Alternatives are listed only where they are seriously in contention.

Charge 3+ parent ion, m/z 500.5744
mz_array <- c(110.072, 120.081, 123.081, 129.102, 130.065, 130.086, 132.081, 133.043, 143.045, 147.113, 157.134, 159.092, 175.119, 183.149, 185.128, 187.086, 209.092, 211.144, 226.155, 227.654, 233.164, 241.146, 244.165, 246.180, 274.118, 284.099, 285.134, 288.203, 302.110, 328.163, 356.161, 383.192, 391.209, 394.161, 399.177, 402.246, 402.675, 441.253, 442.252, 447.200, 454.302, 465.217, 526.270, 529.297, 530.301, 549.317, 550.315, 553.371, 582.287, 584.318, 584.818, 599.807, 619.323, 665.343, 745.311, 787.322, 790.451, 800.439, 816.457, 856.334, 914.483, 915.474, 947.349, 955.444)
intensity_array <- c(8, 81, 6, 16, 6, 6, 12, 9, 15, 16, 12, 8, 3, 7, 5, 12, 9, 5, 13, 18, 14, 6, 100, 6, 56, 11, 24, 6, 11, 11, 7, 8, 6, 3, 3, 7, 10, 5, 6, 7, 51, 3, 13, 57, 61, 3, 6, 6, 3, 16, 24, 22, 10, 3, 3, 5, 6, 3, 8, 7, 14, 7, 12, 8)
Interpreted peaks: 147.11 (y1), 244.17 (y2), 454.30 (y4), 227.65 (y4++), 553.37 (y5), 800.44 (y7), 914.48 (y8), 526.27 (y9++), 599.81 (y10++), 302.11 (b2), 787.32 (b6), 394.16 (b6++), 947.35 (b7), 129.10 (y1-H2O), 130.09 (y1-NH3), 226.16 (y2-H2O), 284.10 (b2-H2O), 274.12 (a2), 183.15 (internal PL-CO), 211.14 (internal PL), 285.13 (internal FH), 399.18 (internal FHN), 110.07 (Imm-H), 120.08 (Imm-F), 133.04 (Imm-C(cam)), 159.09 (Imm-W)
Top candidate: DWFHNSC[+57.0215]VPLPK - 0.99
Calculated monoisotopic mass: 1498.7027 Da
Error: -0.9 ppm
Cleavages seen: 9 of 11
Species: Homo sapiens
Measured neutral mass: 1498.701 Da
Order not shown by the fragments: D1-W2, P9-L10

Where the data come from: Material from Homo sapiens was analysed. Recorded for this sample: strain: U2OS; treatment: untreated; time: 0 h; extract: His10-SUMO-2 conjugate purification (denaturing). Protein digestion was performed with trypsin. Which fragmentation method? HCD.